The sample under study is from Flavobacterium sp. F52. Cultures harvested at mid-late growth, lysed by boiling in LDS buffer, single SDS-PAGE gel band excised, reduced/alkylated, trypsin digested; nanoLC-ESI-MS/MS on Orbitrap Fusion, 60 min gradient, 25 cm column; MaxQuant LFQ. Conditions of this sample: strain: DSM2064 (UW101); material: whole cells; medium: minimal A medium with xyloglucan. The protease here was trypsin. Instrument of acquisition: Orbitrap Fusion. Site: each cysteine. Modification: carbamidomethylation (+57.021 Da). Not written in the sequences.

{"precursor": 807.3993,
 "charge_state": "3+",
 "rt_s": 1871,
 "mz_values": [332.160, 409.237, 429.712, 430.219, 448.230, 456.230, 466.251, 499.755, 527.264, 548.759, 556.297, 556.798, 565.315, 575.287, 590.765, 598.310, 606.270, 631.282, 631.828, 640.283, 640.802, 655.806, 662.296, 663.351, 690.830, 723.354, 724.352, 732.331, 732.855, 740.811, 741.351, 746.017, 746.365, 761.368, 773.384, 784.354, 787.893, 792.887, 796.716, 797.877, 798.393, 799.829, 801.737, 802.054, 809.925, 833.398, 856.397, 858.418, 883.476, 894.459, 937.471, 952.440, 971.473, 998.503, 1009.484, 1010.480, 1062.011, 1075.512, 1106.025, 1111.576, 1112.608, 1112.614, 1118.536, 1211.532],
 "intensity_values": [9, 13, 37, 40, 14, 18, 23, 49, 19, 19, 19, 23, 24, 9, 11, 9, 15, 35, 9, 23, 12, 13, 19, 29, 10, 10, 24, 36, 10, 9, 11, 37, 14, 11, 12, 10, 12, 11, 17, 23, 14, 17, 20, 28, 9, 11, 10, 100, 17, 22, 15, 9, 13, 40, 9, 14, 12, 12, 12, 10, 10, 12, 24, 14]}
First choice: no confident match